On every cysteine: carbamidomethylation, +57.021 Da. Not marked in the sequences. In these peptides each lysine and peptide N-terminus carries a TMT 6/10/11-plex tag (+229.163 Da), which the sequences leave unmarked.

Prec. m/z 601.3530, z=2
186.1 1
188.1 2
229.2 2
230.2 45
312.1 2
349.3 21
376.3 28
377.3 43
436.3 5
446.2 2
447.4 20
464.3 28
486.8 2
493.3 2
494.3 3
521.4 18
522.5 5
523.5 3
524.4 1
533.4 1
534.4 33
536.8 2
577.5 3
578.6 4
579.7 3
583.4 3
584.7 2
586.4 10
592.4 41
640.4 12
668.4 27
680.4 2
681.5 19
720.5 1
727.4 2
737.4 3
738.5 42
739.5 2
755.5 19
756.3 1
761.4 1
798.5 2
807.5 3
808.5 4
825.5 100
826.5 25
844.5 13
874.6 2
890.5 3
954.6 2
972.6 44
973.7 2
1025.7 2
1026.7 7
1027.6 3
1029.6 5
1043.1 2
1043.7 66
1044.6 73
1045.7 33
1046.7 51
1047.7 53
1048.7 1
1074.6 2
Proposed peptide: FSGFSAK, 99%
Elemental formula: C51[13C]8H90N10[15N]2O14
Precursor mass error: +0.5 ppm
Fragment matches:
186.1 1 ?
188.1 2 ?
229.2 2 ?
230.2 45 ?
312.1 2 ?
349.3 21 a_1
376.3 28 y_1
377.3 43 b_1
436.3 5 a_2
446.2 2 ?
447.4 20 y_2
464.3 28 b_2
486.8 2 ?
493.3 2 a_3
494.3 3 ?
521.4 18 b_3
522.5 5 b_3 M+1
523.5 3 ?
524.4 1 ?
533.4 1 ?
534.4 33 y_3
536.8 2 ?
577.5 3 ?
578.6 4 ?
579.7 3 ?
583.4 3 ?
584.7 2 ?
586.4 10 ?
592.4 41 precursor-H2O²⁺
640.4 12 a_4
668.4 27 b_4
680.4 2 ?
681.5 19 y_4
720.5 1 ?
727.4 2 a_5
737.4 3 b_5-H2O
738.5 42 y_5
739.5 2 y_5 M+1
755.5 19 b_5
756.3 1 b_5 M+1
761.4 1 ?
798.5 2 ?
807.5 3 y_6-H2O
808.5 4 ?
825.5 100 y_6
826.5 25 ?
844.5 13 ?
874.6 2 ?
890.5 3 ?
954.6 2 ?
972.6 44 ?
973.7 2 ?
1025.7 2 ?
1026.7 7 ?
1027.6 3 ?
1029.6 5 ?
1043.1 2 ?
1043.7 66 ?
1044.6 73 ?
1045.7 33 ?
1046.7 51 ?
1047.7 53 ?
1048.7 1 ?
1074.6 2 ?

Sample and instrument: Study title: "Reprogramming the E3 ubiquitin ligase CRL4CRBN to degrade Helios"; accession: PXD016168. Sample from Homo sapiens. Sample details: run type: fraction series; strain: Jurkat; material: cells; health: T-cell acute lymphoblastic leukemia cell line; time: 4 hours; tmt channels: vehicle (DMSO) x3, ALV1 1 µM, ALV2 1 µM; fraction: 17. The proteins had been digested by trypsin. How were the spectra acquired? On Orbitrap Fusion Lumos, using CID. Fragment masses are of low resolution, good to about 0.5 m/z.